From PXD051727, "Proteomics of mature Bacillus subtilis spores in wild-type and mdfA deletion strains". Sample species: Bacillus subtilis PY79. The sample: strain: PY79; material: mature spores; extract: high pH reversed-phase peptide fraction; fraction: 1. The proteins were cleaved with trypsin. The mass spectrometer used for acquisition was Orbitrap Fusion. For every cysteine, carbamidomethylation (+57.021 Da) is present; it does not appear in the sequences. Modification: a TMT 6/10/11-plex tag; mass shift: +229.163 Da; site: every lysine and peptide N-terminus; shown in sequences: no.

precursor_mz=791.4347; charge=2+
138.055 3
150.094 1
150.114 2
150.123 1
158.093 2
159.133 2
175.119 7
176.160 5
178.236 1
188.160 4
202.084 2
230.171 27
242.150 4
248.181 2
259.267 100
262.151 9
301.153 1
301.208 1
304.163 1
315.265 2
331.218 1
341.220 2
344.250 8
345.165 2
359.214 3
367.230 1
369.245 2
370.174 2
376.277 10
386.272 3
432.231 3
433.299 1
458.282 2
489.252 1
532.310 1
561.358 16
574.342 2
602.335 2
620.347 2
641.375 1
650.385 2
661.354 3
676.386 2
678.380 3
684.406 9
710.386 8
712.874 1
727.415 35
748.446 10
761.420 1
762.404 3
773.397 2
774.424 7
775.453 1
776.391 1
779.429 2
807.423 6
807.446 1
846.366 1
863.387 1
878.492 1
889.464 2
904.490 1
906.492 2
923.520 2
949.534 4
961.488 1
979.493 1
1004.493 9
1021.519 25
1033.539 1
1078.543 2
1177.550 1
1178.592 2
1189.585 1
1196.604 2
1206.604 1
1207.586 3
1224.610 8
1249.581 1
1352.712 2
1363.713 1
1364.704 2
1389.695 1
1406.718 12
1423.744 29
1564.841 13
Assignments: intact tag (230.171) | y1+ (376.277) | b1+ (386.272) | b2-NH3+ (532.310) | y3+ (561.358) | a3+ (650.385) | b3-NH3+ (661.354) | y4+ (676.386) | b3+ (678.380) | y5+ (775.453) | a4+ (779.429) | b4+ (807.423) | a5+ (878.492) | b5-NH3+ (889.464) | y6+ (904.490) | b5+ (906.492) | b6-NH3+ (1004.493) | b6+ (1021.519) | y7+ (1033.539) | b7+ (1078.543) | y8-H2O+ (1178.592) | y8+ (1196.604) | b8+ (1206.604)
What it could be: {"RYEEVDGQK": "99%"}
Molecular formula: C63[13C]8H114N16[15N]2O22; Mass error: -1.0 ppm; Intensity explained: 26%; Bonds covered: 8 of 8